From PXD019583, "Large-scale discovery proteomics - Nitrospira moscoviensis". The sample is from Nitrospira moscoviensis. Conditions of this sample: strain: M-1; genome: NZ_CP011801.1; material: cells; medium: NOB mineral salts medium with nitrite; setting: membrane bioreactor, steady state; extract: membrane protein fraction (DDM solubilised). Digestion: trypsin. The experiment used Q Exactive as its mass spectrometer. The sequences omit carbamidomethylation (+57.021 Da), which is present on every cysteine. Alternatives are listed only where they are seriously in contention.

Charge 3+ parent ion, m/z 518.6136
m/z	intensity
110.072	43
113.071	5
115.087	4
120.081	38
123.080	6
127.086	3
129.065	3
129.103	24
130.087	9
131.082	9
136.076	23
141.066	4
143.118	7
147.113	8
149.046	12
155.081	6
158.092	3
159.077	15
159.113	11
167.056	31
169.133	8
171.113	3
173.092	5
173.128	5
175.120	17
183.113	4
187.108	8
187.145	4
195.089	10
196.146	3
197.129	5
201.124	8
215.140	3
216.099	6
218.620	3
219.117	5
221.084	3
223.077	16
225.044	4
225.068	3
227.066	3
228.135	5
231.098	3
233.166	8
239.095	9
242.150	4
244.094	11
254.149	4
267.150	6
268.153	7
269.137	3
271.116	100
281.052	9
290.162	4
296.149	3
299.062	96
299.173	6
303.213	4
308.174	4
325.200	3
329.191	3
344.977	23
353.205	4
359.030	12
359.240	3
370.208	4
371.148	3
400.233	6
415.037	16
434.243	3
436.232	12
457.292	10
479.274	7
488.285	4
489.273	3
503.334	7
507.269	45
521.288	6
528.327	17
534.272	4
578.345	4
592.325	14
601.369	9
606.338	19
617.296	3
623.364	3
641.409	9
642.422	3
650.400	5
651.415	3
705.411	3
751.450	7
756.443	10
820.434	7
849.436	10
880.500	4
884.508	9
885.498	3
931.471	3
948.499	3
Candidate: HGLQAVQDLAAM(ox)RK, very high
Chemical formula: C65H112N22O20S
Precursor error: +2.9 ppm
Explained intensity: 29%
Bond coverage: 11 of 13
Organism: Nitrospira moscoviensis
Precursor neutral mass: 1552.819 Da
Stretches of unproven order: H1-G2, A11-M12
What each peak is:
- 507.269: b5
- 110.072: Imm-H
- 129.103: y1-H2O
- 606.338: b6
- 528.327: y5-CH4SO
- 592.325: y5
- 436.232: b4
- 457.292: y4-CH4SO
- 756.443: y7-CH4SO
- 195.089: b2
- 130.087: y1-NH3
- 641.409: y6-CH4SO
- 147.113: y1
- 820.434: y7
- 479.274: a5
- 521.288: y4
- 299.173: int GLQ
- 303.213: y2
- 308.174: b3
- 578.345: a6
- 290.162: b3-H2O
- 353.205: y6^2
- 370.208: int GLQA
- 218.620: b4^2
- 948.499: y8
- 931.471: y8-NH3
- 705.411: y6